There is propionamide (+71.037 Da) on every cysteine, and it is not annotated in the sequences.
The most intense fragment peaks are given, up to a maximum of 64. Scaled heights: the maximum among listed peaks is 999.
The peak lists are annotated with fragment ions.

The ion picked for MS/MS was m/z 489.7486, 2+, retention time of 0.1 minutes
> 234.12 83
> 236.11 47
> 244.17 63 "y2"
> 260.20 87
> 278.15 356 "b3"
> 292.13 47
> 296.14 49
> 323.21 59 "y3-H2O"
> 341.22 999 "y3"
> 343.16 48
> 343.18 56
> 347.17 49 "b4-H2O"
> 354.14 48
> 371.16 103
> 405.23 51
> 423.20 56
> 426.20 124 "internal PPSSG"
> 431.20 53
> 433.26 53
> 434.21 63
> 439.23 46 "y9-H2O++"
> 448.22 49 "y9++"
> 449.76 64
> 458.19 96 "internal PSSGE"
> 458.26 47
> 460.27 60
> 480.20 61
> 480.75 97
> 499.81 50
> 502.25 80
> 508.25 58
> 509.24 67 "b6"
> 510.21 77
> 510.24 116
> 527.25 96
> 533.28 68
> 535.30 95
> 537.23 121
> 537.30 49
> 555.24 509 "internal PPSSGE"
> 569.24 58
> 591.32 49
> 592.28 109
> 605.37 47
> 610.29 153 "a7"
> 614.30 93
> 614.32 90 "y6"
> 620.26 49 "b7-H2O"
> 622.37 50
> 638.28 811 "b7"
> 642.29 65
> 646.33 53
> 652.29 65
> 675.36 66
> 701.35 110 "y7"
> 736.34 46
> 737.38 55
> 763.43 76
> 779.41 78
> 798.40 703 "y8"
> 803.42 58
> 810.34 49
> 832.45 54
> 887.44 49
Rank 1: T(-h2o)PPSSGEPPK
Chance of being right: 0.90
Mods: dehydration on T1
Molecular formula: C43H67N11O15
Precursor mass error: +0.9 ppm
Backbone bonds with an ion: 7 of 9
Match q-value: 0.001
Measured neutral mass: 977.483 Da

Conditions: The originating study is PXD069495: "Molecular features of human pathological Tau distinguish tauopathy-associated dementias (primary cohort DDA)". Sample species: Homo sapiens. Conditions of this sample: material: cerebral cortex; clinical group: Alzheimer disease; extract: sarkosyl-insoluble fraction. Protease for the digest: trypsin. Instrument: timsTOF Pro.